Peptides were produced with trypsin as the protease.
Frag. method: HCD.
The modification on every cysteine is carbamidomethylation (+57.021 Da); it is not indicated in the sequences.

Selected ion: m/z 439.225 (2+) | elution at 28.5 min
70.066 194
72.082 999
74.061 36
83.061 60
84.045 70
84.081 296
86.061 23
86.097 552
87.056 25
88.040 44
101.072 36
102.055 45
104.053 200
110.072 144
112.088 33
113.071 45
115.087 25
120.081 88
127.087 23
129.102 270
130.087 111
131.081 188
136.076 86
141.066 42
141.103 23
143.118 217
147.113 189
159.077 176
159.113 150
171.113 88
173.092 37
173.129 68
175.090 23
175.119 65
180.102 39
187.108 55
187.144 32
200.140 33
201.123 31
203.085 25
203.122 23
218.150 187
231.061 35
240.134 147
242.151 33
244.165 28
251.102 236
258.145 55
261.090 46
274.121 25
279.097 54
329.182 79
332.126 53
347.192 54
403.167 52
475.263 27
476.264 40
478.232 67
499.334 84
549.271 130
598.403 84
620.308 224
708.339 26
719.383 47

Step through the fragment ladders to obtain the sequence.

In neutral form, the 2+ precursor at m/z 439.225 has a mass of 876.435 Da.

The y ions, taken from the C-terminus, build up from water plus a proton (19.018):
y1 147.113: +128.095 = K
y2 218.150: +71.037 = A
y3 347.192: +129.042 = E
y4 478.232: +131.040 = M
y5 549.271: +71.039 = A
y6 620.308: +71.037 = A
y7 719.383: +99.075 = V
Intact peptide (MH+) less the final y ion: 158.06 = a gap, perhaps A + S, or G + T

The b series is read from the N-terminus and starts from a proton (1.007):
b2 159.077: +158.070 = a gap, perhaps A + S, or G + T
b3 258.145: +99.068 = V
b4 329.182: +71.037 = A

What the steps support is [gap 158.070]VAAMEAK; they leave the rest open.

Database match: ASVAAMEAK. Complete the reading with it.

AS accounts for the 158.070 gap (calc. 158.069).
The whole peptide comes to 876.438 Da, against 876.435 measured.

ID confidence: secure, 99%
Peak assignments: 72.082 -> Imm-V, 84.045 -> Imm-E-H2O, 84.081 -> Imm-K-NH3, 102.055 -> Imm-E, 104.053 -> Imm-M, 129.102 -> y1-H2O, 130.087 -> y1-NH3, 131.081 -> a2, 141.066 -> b2-H2O, 143.118 -> int(VA-CO), 147.113 -> y1, 159.077 -> b2, 159.113 -> int(SV-CO), 171.113 -> int(VA), 175.090 -> int(AM-CO), 187.108 -> int(SV), 200.140 -> y2-H2O, 201.123 -> y2-NH3, 203.085 -> int(AM), 218.150 -> y2, 240.134 -> b3-H2O, 242.151 -> int(VAA), 258.145 -> b3, 261.090 -> int(ME), 274.121 -> int(AAM), 329.182 -> b4, 332.126 -> int(AME), 347.192 -> y3, 403.167 -> int(AAME), 478.232 -> y4, 549.271 -> y5, 620.308 -> y6, 719.383 -> y7